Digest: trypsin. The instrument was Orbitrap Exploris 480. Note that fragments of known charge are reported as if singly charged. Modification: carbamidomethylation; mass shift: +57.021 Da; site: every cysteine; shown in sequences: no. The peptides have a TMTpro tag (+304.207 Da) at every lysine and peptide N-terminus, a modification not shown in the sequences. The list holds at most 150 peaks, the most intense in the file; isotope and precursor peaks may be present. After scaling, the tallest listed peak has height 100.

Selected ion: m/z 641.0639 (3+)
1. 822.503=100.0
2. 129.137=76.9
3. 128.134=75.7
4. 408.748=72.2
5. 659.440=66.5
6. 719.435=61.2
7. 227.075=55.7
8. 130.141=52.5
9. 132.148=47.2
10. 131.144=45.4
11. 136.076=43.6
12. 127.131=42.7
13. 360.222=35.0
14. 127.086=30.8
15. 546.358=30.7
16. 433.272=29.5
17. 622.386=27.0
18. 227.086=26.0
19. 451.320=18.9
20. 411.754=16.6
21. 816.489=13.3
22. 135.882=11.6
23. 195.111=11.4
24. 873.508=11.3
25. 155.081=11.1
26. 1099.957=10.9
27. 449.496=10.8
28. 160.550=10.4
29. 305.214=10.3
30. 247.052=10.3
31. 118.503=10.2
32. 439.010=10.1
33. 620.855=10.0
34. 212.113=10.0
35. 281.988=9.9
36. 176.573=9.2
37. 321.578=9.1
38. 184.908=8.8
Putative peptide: QILYLLGPPGGGK
Conf.: 99%
Elemental formula: C78[13C]14H151N17[15N]4O22; Precursor error: +0.3 ppm; Cleavages seen: 9 of 12; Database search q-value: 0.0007; Precursor neutral mass: 1920.170 Da
Explained peaks: 127.086 internal GP-CO | 127.131 reporter | 128.134 reporter | 129.137 reporter | 130.141 reporter | 131.144 reporter | 132.148 reporter | 136.076 Y immonium | 155.081 internal GP | 195.111 internal PP | 305.214 intact tag | 360.222 y5++ | 408.748 y6++ | 433.272 b1 | 451.320 y1 | 546.358 b2 | 622.386 y4 | 659.440 b3 | 719.435 y5 | 816.489 y6 | 822.503 b4 | 873.508 y7